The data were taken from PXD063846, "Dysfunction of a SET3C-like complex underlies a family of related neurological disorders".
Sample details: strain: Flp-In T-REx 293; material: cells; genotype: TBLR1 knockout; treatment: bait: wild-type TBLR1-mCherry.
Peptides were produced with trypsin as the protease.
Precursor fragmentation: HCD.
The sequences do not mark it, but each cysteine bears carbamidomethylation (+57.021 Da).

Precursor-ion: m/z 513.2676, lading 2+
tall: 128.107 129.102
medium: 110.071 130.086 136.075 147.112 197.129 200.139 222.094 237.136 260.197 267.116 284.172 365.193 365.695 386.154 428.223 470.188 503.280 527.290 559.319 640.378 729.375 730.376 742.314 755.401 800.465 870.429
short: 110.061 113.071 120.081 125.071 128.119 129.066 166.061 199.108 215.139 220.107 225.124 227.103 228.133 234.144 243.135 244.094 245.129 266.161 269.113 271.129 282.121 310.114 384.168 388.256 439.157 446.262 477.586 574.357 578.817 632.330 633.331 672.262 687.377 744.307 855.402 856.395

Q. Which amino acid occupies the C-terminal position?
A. The residue is lysine (K).

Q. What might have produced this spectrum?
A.
1. [+42.0106]-IDDIVSGHK | 90%

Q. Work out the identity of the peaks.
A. 110.071 -> imm(H), 128.107 -> a1, 129.102 -> y1-18, 130.086 -> y1-17, 147.112 -> y1, 243.135 -> a2, 266.161 -> y2-18, 271.129 -> b2, 282.121 -> internal SGH, 284.172 -> y2, 386.154 -> b3, 428.223 -> y4, 527.290 -> y5, 640.378 -> y6, 755.401 -> y7, 870.429 -> y8

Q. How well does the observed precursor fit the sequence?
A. Calculation gives m/z 513.2667, hence an error of +1.7 ppm.

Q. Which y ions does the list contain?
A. y1, y2, y4, y5, y6, y7 and y8.

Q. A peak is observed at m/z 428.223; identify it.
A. At m/z 428.223 the ion is y4, which denotes the last 4 residues (SGHK), charge 1+.